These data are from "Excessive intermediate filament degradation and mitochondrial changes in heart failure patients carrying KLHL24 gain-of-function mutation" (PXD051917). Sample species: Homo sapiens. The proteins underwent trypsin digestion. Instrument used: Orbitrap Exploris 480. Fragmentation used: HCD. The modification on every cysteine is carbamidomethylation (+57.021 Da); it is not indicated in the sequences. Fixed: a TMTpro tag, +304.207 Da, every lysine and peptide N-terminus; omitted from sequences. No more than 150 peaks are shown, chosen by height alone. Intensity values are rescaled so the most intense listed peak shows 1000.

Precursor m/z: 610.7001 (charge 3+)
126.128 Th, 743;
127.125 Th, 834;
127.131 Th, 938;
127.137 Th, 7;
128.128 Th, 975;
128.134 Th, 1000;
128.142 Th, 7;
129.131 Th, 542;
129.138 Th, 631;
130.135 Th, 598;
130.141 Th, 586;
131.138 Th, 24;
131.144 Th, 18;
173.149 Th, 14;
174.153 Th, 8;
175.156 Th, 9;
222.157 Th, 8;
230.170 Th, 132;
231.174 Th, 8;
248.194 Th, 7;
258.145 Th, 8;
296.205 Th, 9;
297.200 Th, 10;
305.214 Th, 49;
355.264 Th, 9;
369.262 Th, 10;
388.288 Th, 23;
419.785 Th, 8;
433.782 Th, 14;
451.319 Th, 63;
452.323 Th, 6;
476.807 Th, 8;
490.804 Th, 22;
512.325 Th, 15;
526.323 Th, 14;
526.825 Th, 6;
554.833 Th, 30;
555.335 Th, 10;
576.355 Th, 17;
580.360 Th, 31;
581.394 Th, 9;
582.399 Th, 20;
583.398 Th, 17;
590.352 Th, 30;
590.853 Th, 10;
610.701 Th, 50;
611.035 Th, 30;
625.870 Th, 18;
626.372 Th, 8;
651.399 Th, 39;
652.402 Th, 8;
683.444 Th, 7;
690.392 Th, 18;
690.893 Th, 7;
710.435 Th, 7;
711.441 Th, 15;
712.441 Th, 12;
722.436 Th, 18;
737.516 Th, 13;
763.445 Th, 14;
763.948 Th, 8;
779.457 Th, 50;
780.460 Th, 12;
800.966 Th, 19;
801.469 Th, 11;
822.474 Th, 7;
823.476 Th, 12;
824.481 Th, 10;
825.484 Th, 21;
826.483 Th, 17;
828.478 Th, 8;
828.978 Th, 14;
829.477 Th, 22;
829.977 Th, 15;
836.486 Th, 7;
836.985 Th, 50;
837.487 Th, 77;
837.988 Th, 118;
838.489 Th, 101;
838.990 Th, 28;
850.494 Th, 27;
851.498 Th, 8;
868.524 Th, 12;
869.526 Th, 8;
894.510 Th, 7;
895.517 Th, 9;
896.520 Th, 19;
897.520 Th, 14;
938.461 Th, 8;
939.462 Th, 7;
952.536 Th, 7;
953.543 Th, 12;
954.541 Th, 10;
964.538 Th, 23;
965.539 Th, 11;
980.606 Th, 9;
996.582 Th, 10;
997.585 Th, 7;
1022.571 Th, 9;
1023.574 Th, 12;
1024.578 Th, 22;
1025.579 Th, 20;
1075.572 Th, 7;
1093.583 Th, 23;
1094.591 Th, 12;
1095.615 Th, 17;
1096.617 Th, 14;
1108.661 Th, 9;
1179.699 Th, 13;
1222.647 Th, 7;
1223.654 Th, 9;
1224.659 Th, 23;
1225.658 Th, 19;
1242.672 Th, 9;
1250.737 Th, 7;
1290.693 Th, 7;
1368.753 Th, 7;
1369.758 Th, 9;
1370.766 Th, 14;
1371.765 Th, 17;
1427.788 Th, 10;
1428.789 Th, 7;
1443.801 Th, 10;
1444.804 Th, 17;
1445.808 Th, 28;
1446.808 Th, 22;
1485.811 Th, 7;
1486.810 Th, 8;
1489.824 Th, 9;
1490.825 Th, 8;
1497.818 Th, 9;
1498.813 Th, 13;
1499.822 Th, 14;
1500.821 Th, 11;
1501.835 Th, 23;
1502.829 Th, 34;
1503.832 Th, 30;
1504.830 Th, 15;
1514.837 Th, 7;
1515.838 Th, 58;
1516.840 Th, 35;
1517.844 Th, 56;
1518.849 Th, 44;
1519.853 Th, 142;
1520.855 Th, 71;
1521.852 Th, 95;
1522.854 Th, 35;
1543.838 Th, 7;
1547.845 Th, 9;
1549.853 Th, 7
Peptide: KENAGAAEK (near certain)
PTMs: only the fixed ones; Formula: C61[13C]21H139N15[15N]6O24; Theoretical neutral mass: 1829.0828 Da; Explained intensity: 78%; Cleavages seen: 8 of 8; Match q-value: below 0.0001; Neutral mass: 1829.078 Da; Order not shown by the fragments: none
Interpreted peaks: y1 (451.319), y2 (580.360), y3 (651.399), y4 (722.436), y5 (779.457), y6 (850.494), y7 (964.538), y8 (1093.583), b1 (737.516), b1(2+) (369.262), b2(2+) (433.782), b3 (980.606), b3(2+) (490.804), b4(2+) (526.323), b5 (1108.661), b5(2+) (554.833), b6 (1179.699), b6(2+) (590.352), b7 (1250.737), b7(2+) (625.870), b8(2+) (690.392), y8-18 (1075.572), prec(3+) (610.701), tag ion (305.214), reporter ion (126.128), reporter ion (127.125), reporter ion (127.131), reporter ion (127.137), reporter ion (128.128), reporter ion (128.134), reporter ion (128.142), reporter ion (129.131), reporter ion (129.138), reporter ion (130.135), reporter ion (130.141), reporter ion (131.138), reporter ion (131.144), y1+i (452.323), b4(2+)+i (526.825), b5(2+)+i (555.335), b6(2+)+i (590.853), prec(3+)+i (611.035), b7(2+)+i (626.372), y3+i (652.402), b8(2+)+i (690.893), y5+i (780.460), y6+i (851.498), y7+i (965.539), y8+i (1094.591)